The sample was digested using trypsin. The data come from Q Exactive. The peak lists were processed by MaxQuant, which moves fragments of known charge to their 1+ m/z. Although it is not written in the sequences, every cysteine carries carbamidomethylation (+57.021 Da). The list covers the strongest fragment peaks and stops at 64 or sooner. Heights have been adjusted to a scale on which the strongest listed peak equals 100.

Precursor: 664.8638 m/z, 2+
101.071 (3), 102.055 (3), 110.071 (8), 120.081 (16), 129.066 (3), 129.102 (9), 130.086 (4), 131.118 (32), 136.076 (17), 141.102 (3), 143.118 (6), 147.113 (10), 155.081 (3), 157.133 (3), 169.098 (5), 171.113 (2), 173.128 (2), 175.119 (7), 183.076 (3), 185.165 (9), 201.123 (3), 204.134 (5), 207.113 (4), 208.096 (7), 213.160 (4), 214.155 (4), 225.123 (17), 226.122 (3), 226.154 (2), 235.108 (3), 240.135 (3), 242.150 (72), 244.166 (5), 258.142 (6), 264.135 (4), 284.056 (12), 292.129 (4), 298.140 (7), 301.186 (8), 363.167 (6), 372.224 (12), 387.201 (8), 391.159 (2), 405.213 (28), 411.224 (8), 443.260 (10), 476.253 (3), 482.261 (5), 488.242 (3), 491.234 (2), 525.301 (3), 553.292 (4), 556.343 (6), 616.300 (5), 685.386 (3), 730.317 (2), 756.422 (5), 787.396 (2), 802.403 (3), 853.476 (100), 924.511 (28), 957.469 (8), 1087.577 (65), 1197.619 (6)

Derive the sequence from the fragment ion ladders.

The precursor at m/z 664.8638, charge 2+, has a neutral mass of 1327.713 Da.

Reading the y ions from the C-terminus, with water plus a proton (19.018) as the start:
y1 147.113: +128.095 = K
y2 244.166: +97.053 = P
y3 301.186: +57.020 = G
y4 372.224: +71.038 = A
y5 443.260: +71.036 = A
y6 556.343: +113.083 = L/I
y7 685.386: +129.043 = E
y8 756.422: +71.036 = A
y9 853.476: +97.054 = P
y10 924.511: +71.035 = A
y11 1087.577: +163.066 = Y
Taking the last y ion from MH+ leaves 241.14 = maybe L/I + Q; order not shown

Stepping through the b ions from the N-terminus, beginning from a proton (1.007):
b2 242.150: +241.143 = maybe L/I + Q; order not shown
b3 405.213: +163.063 = Y
b4 476.253: +71.040 = A

Sequence with mass gaps: (241.143 Da)YAPAELAAGPK. Read L as L or I.

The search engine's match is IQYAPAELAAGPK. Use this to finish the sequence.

241.143 Da is IQ, whose residues add up to 241.143.
The peptide's calculated mass is 1327.714 Da.

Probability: 0.99
Peak identities: y1 at 147.113, y2 at 244.166, y3 at 301.186, y4 at 372.224, y5 at 443.260, y6 at 556.343, y7 at 685.386, y8 at 756.422, y9 at 853.476, y10 at 924.511, y11 at 1087.577, b2 at 242.150, b3 at 405.213, b4 at 476.253, y1-H2O at 129.102, y1-NH3 at 130.086, y2-H2O at 226.154, y12-H2O at 1197.619, b2-NH3 at 225.123, b3-H2O at 387.201, a2 at 214.155, int AG at 129.066, int AP-CO at 141.102, int GP at 155.081, int AP at 169.098, int YA-CO at 207.113, int YA at 235.108, int APA at 240.135, int QY-CO at 264.135, int QY at 292.129, int PAE at 298.140, int QYA at 363.167, int PAEL at 411.224, int PAELA at 482.261, imm. Q at 101.071, imm. E at 102.055, imm. Y at 136.076